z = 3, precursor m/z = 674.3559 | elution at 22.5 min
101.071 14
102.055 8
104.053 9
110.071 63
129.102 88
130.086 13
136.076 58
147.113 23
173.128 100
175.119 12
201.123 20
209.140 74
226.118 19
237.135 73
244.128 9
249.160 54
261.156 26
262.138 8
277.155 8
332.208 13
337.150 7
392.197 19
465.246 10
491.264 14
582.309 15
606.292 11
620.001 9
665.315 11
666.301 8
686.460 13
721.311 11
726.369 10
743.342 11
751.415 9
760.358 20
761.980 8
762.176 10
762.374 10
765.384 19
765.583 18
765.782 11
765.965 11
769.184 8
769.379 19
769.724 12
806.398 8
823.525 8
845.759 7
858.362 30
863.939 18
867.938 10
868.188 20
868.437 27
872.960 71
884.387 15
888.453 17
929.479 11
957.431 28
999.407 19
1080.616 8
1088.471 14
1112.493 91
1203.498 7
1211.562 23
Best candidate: YIGGEGHNLQEHSIVLVR
Confidence: medium
Close rivals: -
Observed mass: 2020.046 Da
Peak assignments: 175.12 is y1, 686.46 is y6, 1080.62 is y9, 751.42 is y13²⁺, 872.96 is y16²⁺, 582.31 is y16³⁺, 620.00 is y17³⁺, 277.16 is b2, 249.16 is a2, 101.07 is Q immonium, 102.06 is E immonium, 110.07 is H immonium, 136.08 is Y immonium

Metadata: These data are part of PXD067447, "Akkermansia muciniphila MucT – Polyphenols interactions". Sample source (organism): Akkermansia muciniphila ATCC BAA-835. Sample details: strain: MucT (ATCC BAA-835); material: cells; medium: basal medium; treatment: vehicle control; time: 21 h. Digestion: trypsin. These are HCD spectra acquired on Orbitrap Exploris 480.